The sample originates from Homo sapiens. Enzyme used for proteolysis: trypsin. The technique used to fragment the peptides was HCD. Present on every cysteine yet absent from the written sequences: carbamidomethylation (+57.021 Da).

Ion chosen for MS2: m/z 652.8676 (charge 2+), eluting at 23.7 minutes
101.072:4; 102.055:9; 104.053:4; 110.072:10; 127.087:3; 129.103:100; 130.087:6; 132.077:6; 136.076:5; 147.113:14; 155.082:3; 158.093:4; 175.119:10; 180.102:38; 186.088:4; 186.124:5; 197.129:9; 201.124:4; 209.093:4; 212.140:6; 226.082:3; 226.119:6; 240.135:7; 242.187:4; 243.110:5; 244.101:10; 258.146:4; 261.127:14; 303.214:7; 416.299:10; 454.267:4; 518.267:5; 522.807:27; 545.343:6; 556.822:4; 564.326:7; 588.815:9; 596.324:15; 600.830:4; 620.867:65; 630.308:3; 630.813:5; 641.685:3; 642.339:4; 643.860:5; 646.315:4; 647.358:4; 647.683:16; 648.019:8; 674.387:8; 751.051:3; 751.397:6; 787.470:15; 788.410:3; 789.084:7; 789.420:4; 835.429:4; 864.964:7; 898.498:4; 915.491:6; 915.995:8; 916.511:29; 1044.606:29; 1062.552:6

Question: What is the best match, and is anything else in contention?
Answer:
1. LM[+15.9949]KELEEIRK [confident, 99%]

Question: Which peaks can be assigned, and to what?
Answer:
- 129.103: y1-H2O
- 620.867: precursor-CH4SO(2+)
- 916.511: y7
- 1044.606: y8
- 522.807: y8(2+)
- 787.470: y6
- 596.324: y9(2+)
- 261.127: b2
- 147.113: y1
- 416.299: y3
- 197.129: b2-CH4SO
- 102.055: Imm-E
- 674.387: y5
- 564.326: y9-CH4SO(2+)
- 303.214: y2
- 130.087: y1-NH3
- 545.343: y4
- 643.860: precursor-H2O(2+)
- 518.267: b4
- 898.498: y7-H2O
- 454.267: b4-CH4SO
- 104.053: Imm-M

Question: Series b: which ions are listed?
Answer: b2 and b4.

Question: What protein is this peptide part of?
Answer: Ubiquitin-conjugating enzyme E2 L3 (UBE2L3, P68036), residues 7 to 16 (other genes whose proteins hold it: 1).

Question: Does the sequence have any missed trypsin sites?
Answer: Number missed: 2, directly after K3 and R9.

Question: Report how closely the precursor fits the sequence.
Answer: The calculated m/z comes out at 652.8658, for an error of +2.8 ppm.